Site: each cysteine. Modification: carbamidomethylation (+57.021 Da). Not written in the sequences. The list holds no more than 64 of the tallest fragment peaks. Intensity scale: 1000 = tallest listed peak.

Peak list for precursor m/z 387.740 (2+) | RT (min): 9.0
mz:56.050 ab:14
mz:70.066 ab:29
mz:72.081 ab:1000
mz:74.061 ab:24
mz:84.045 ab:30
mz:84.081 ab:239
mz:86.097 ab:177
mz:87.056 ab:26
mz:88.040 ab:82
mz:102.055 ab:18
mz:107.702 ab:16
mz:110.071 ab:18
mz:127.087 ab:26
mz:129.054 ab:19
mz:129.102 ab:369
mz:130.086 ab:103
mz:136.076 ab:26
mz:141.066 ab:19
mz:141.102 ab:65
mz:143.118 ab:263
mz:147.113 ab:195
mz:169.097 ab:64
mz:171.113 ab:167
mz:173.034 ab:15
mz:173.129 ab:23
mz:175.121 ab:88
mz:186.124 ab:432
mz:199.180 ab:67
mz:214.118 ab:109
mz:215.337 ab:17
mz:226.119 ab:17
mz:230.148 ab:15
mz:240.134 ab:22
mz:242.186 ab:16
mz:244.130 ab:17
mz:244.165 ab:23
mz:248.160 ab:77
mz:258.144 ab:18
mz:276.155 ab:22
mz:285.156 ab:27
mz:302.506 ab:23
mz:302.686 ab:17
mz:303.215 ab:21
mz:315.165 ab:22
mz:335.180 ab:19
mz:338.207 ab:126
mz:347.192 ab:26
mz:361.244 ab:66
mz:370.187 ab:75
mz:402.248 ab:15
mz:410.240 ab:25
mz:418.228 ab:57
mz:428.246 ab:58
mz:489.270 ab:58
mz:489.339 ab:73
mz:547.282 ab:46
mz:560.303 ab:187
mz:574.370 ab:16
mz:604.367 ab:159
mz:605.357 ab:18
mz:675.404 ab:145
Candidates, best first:
  VADKLTK - very high, 99%
Mods: none | Formula: C34H63N9O11 | Calculated monoisotopic mass: 773.4647 Da | Intensity explained: 64% | Bond coverage: 6 of 6 | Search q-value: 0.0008 | From protein: proteasome endopeptidase complex (100120560, A0A7M7LLJ9) | Protein positions: 61-67 | Precursor neutral mass: 773.465 Da | Stretches of unproven order: none
Annotated peaks: 72.081 V immonium, 74.061 T immonium, 84.081 K-NH3 immonium, 86.097 L/I immonium, 88.040 D immonium, 129.102 y1-H2O, 130.086 y1-NH3, 143.118 a2, 147.113 y1, 171.113 b2, 230.148 y2-H2O, 242.186 internal KL, 244.130 internal DK, 248.160 y2, 258.144 a3, 302.686 y5++, 315.165 internal ADK, 338.207 y6++, 361.244 y3, 489.339 y4, 604.367 y5, 675.404 y6
Apparently also in the isolation window: NVAAAAEK [z=2] - 214.118 b2, 276.155 y2, 285.156 b3, 347.192 y3, 418.228 y4, 489.270 y5, 560.303 y6

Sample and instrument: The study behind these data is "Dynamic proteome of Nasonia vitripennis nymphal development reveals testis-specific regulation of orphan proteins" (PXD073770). The sample was prepared from Nasonia vitripennis. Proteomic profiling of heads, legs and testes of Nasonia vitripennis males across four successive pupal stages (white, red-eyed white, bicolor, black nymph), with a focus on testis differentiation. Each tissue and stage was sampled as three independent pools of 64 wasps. Enzyme used for proteolysis: trypsin. Analysis was carried out on Q Exactive HF.